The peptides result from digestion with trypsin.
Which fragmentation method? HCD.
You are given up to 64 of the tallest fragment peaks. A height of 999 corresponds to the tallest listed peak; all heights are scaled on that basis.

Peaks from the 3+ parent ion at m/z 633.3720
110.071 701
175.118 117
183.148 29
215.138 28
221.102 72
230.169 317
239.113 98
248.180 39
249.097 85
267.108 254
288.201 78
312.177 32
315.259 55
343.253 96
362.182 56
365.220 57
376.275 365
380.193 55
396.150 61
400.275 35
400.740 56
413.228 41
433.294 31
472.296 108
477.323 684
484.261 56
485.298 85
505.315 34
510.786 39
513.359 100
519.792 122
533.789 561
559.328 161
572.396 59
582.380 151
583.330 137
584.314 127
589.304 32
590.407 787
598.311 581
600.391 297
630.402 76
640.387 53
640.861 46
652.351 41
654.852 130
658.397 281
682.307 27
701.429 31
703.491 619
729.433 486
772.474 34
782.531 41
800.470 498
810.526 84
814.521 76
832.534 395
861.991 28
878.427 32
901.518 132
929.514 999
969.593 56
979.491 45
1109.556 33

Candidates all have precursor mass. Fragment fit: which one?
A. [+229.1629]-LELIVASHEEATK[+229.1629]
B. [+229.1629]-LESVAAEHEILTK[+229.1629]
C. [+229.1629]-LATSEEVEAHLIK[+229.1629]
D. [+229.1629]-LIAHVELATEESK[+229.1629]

The answer is B.

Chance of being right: 0.99
Marked peaks: b7 (929.514), y3 (590.407), immonium H (110.071), y2 (477.323), y4 (703.491), b9++ (598.311), b8++ (533.789), b6 (800.470), b5 (729.433), y5 (832.534), y1 (376.275), cleaved tag (230.169), b4 (658.397), EH internal (267.108), b3 (559.328), a7 (901.518), b10++ (654.852), b2 (472.296), EH-CO internal (239.113), b1 (343.253), EH-H2O internal (249.097), y6++ (485.298), y5-H2O (814.521), a4 (630.402), EHE internal (396.150), y3-H2O (572.396), y6 (969.593), HEI-H2O internal (362.182), a1 (315.259), HEI internal (380.193), b4-H2O (640.387), a6 (772.474), b9-H2O++ (589.304), LT internal (215.138)